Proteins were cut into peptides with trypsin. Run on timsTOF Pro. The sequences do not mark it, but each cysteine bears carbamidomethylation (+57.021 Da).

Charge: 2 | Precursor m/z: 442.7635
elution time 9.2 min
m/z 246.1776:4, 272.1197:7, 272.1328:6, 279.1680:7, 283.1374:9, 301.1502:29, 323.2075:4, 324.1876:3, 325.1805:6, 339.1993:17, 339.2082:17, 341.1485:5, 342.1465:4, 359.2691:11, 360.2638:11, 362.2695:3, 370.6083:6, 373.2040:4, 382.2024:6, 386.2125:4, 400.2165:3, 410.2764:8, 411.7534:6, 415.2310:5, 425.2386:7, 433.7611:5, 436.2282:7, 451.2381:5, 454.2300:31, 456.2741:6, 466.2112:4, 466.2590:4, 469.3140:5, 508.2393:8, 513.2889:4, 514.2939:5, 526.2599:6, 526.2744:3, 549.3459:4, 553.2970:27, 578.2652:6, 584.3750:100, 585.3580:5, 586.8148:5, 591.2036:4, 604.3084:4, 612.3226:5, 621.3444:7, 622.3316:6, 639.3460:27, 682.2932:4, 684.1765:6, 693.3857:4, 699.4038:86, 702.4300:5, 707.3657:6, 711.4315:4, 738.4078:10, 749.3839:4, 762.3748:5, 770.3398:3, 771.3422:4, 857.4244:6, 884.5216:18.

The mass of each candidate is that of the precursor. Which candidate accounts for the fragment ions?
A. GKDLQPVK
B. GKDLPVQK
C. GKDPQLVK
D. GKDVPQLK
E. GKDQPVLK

C fits best.

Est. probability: 99%
Annotation: y2 (246.1776) | b3-H2O (283.1374) | b3 (301.1502) | internal PQL (339.1993) | y3 (359.2691) | precursor-H2O(2+) (433.7611) | internal DPQL (454.2300) | y4-H2O (469.3140) | b5 (526.2599) | y5 (584.3750) | b6 (639.3460) | y6 (699.4038) | b7 (738.4078) | precursor (884.5216)